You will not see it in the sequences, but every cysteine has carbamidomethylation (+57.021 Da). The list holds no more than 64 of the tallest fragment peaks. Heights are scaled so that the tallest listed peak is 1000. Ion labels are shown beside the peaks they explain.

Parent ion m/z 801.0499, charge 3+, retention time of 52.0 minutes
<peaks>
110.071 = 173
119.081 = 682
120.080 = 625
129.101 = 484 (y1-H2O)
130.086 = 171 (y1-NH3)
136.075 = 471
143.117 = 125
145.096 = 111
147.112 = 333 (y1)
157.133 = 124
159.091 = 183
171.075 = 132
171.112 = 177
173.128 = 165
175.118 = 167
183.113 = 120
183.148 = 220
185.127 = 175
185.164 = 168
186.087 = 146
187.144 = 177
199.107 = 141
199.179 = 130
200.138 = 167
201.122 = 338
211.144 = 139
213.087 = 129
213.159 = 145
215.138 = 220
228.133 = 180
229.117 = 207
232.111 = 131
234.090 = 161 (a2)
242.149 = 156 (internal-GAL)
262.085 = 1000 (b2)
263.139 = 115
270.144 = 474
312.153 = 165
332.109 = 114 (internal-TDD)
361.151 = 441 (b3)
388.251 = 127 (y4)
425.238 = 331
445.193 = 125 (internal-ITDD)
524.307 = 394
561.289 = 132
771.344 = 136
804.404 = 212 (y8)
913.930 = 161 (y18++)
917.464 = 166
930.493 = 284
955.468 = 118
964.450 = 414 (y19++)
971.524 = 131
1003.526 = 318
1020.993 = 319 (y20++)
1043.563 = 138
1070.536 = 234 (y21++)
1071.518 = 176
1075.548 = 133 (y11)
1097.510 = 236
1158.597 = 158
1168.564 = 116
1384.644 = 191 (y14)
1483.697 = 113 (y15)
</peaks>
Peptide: TCVITDDIVDTAGTLCNAAGALK + a sodium ion in place of a proton (+21.982 Da) (site open)
Certainty: toss-up, 40%
Measured neutral mass: 2400.128 Da

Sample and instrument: The study tests how 312 therapeutic compounds affect the metaproteomes of six ex vivo cultured human gut microbiota, looking at functional redundancy and antimicrobial resistance proteins. This deposit holds two label-free runs from the drug-screen plates. Conditions of this sample: organism: human gut metagenome; material: feces (ex vivo cultured gut microbiota). The sample was digested using trypsin. The instrument in this experiment was Orbitrap Exploris 480; ions were fragmented by HCD.